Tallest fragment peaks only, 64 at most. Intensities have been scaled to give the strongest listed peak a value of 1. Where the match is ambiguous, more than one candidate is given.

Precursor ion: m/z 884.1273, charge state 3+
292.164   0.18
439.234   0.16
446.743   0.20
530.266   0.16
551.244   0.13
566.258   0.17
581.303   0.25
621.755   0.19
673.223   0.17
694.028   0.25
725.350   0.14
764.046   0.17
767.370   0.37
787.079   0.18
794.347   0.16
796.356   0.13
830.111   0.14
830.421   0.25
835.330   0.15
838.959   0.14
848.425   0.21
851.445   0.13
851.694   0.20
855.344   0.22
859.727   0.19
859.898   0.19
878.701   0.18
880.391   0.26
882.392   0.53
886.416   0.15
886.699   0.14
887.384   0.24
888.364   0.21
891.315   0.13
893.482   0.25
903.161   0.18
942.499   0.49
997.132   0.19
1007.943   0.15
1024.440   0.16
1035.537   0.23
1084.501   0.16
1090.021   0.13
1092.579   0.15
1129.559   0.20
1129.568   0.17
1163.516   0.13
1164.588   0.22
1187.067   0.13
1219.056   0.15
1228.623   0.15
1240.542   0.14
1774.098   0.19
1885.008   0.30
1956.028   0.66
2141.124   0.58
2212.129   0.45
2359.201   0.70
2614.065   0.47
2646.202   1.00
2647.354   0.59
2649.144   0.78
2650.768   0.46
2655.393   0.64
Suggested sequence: YKFAADAVVDTAGIVNGKPGEIVC(+57.02)R (0.90)
Intensity explained: 26%
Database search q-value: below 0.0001
From protein: TonB-dependent outer membrane receptor ChvT (chvT, A0A0H3CCA6)
Protein positions: 536-560
Protein's organism: Caulobacter vibrioides
Residues the ladder does not order: Y1-K2, D6-A7, V8-I14, N16-K18, P19-R25
Peak assignments:
292.164   0.18 [b2+]
439.234   0.16 [b3+]
446.743   0.20 [none]
530.266   0.16 [y4-NH3+]
551.244   0.13 [none]
566.258   0.17 [none]
581.303   0.25 [b5+]
621.755   0.19 [none]
673.223   0.17 [none]
694.028   0.25 [none]
725.350   0.14 [none]
764.046   0.17 [none]
767.370   0.37 [b7+]
787.079   0.18 [none]
794.347   0.16 [none]
796.356   0.13 [none]
830.111   0.14 [none]
830.421   0.25 [y7+]
835.330   0.15 [none]
838.959   0.14 [none]
848.425   0.21 [b8-H2O+]
851.445   0.13 [none]
851.694   0.20 [none]
855.344   0.22 [none]
859.727   0.19 [none]
859.898   0.19 [none]
878.701   0.18 [none]
880.391   0.26 [none]
882.392   0.53 [none]
886.416   0.15 [none]
886.699   0.14 [none]
887.384   0.24 [none]
888.364   0.21 [none]
891.315   0.13 [none]
893.482   0.25 [none]
903.161   0.18 [none]
942.499   0.49 [y18++]
997.132   0.19 [none]
1007.943   0.15 [none]
1024.440   0.16 [none]
1035.537   0.23 [y20++]
1084.501   0.16 [none]
1090.021   0.13 [none]
1092.579   0.15 [none]
1129.559   0.20 [none]
1129.568   0.17 [y10+]
1163.516   0.13 [none]
1164.588   0.22 [none]
1187.067   0.13 [none]
1219.056   0.15 [none]
1228.623   0.15 [y11+]
1240.542   0.14 [none]
1774.098   0.19 [none]
1885.008   0.30 [none]
1956.028   0.66 [none]
2141.124   0.58 [y21+]
2212.129   0.45 [y22+]
2359.201   0.70 [y23+]
2614.065   0.47 [none]
2646.202   1.00 [none]
2647.354   0.59 [none]
2649.144   0.78 [none]
2650.768   0.46 [none]
2655.393   0.64 [none]

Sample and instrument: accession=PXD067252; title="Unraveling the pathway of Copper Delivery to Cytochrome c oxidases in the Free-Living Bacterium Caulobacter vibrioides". Sample species: Caulobacter vibrioides NA1000. Conditions of this sample: strain: NA1000; material: whole cells. The digestion used trypsin. Recorded on timsTOF Pro.